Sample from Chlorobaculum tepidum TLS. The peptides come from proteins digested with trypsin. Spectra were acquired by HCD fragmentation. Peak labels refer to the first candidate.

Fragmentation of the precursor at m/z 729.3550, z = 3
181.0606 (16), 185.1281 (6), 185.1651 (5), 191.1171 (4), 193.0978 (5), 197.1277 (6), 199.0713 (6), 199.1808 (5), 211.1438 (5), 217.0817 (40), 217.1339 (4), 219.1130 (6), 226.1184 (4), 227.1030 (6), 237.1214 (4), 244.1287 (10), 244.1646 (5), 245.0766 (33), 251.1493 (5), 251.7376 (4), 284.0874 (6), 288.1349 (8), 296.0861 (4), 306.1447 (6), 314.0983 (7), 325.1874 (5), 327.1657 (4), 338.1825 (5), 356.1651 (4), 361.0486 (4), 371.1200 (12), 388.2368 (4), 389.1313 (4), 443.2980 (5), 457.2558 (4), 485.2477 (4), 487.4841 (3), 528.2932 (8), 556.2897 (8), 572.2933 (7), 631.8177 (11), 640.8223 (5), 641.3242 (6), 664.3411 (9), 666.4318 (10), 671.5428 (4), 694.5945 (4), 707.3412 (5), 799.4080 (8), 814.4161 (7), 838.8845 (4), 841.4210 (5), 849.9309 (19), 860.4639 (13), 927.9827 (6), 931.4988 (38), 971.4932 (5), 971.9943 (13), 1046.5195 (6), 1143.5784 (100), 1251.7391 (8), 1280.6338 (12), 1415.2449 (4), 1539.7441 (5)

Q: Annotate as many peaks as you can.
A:
y6	664.34
y8	860.46
y9	931.50
y10	1046.52
y11	1143.58
y11 2+	572.29
y12	1280.63
y12 2+	640.82
y15 2+	814.42
y16 2+	849.93
y18 2+	927.98
y19 2+	971.49
b2	245.08
b4	389.13
y12-H2O 2+	631.82
y16-NH3 2+	841.42
b3-H2O	314.10
b4-H2O	371.12
a2	217.08
internal AF-CO	191.12
internal PV	197.13
internal AF	219.11
internal SGV-H2O	226.12
internal SGV	244.13
internal LH	251.15
internal AFS-H2O	288.13
internal AFS	306.14
internal APVG	325.19
internal SLH	338.18
internal FSLH	485.25
y12 2+ isotope	641.32

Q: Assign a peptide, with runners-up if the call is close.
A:
1) DESGVAFSLHPDAPVGAFVDR, probability 0.99